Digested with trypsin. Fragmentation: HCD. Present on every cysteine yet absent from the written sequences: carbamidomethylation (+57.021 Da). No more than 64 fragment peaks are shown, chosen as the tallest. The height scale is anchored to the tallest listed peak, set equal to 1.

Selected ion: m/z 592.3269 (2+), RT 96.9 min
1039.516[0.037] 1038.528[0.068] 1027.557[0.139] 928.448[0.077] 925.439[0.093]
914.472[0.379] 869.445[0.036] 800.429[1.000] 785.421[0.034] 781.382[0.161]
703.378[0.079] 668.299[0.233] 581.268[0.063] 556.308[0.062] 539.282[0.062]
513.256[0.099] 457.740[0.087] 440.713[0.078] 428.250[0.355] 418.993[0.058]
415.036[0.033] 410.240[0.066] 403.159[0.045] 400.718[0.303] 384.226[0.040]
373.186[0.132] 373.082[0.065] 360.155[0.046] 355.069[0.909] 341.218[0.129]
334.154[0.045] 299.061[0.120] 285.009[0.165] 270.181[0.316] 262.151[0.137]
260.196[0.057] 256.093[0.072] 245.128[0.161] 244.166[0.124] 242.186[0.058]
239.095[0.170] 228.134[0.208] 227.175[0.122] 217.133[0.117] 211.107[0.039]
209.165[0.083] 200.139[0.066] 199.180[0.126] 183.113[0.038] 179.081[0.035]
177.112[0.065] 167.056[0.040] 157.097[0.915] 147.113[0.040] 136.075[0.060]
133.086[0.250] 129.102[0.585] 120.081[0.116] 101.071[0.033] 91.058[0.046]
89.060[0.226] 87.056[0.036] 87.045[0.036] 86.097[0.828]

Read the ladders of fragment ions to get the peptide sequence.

Precursor record: m/z 592.3269 | charge 2+ | neutral mass 1182.639 Da.

In the y series, reading runs from the C-terminus and begins at water plus a proton (19.018):
y1 147.113: +128.095 = K
y2 244.166: +97.053 = P
y4 428.250: +184.084 = tentatively P + S, order unknown
y5 556.308: +128.058 = Q
y6 703.378: +147.070 = F
y7 800.429: +97.051 = P
y8 914.472: +114.043 = N
y9 1027.557: +113.085 = L/I
Last y ion to whole peptide (MH+): 156.09 = tentatively R, or G + V, order unknown

Reading the b ions from the N-terminus, with a proton (1.007) as the start:
b ion 157.097: +156.090 = tentatively R, or G + V, order unknown
b ion 270.181: +113.084 = L/I
b ion 384.226: +114.045 = N

Partial sequence: <gap 156.090>LNPFQ<gap 184.084>PK. L = Leu or Ile.

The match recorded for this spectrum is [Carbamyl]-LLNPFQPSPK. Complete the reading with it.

156.090 Da is [Carbamyl]-L, whose residues add up to 156.090.
184.084 Da is PS, whose residues add up to 184.085.
Total: 1182.640 Da calculated, 1182.639 Da from the precursor.

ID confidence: near certain, 99%
Identified fragments: imm L/I = 86.097 | imm N = 87.056 | imm Q = 101.071 | imm F = 120.081 | a1+ = 129.102 | y1+ = 147.113 | b1+ = 157.097 | internal-LN-CO = 200.139 | internal-PF-CO = 217.133 | internal-LN = 228.134 | a2+ = 242.186 | y2+ = 244.166 | internal-PF = 245.128 | b2+ = 270.181 | internal-PFQ = 373.186 | b3+ = 384.226 | y7++ = 400.718 | y4-H2O+ = 410.240 | y4+ = 428.250 | y8++ = 457.740 | y5-NH3+ = 539.282 | y5+ = 556.308 | y6+ = 703.378 | y7+ = 800.429 | y8+ = 914.472 | y9+ = 1027.557